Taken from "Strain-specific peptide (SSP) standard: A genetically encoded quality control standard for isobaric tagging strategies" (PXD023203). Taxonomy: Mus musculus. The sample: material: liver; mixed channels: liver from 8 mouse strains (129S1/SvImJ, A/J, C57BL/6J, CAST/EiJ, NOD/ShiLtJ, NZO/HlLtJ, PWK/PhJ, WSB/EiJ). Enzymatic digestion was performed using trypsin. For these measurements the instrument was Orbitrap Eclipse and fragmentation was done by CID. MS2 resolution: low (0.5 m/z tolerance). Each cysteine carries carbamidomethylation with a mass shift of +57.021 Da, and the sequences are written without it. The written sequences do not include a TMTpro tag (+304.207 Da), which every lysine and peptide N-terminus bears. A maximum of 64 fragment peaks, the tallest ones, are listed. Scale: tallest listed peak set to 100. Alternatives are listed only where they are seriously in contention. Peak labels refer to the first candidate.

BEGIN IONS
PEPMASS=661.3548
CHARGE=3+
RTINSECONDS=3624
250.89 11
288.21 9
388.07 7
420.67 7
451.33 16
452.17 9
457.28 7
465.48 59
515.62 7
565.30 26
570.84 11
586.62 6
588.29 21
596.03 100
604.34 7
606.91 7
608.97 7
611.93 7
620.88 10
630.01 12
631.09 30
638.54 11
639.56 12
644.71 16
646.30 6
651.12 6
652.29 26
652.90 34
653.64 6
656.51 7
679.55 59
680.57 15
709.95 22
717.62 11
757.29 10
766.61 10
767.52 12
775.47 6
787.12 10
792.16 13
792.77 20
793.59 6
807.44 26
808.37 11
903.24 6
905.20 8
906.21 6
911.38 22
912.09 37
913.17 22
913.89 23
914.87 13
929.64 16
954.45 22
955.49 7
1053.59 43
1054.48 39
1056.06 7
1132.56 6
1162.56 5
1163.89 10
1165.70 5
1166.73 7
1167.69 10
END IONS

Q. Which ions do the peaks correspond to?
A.
- y1+, 451.33
- y2+, 565.30
- y3+, 679.55
- y4+, 792.77
- y5+, 929.64
- y5++, 465.48
- y7++, 588.29
- y9++, 717.62
- b4+, 807.44
- b5+, 954.45
- b6+, 1053.59
- b7++, 596.03
- b8++, 652.29
- b10++, 766.61
- y4-NH3+, 775.47
- y3+ 13C, 680.57
- y4+ 13C, 793.59
- b4+ 13C, 808.37
- b5+ 13C, 955.49

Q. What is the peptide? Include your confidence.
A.
1. S[Formyl]EEEFVHINNK [highly likely]

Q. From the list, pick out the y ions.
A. y1, y2, y3, y4, y5, y7 and y9.

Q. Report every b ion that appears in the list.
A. b4, b5, b6, b7, b8 and b10.

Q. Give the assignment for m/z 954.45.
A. The ion at m/z 954.45 is b5+, corresponding to the first 5 residues (SEEEF), charge 1+.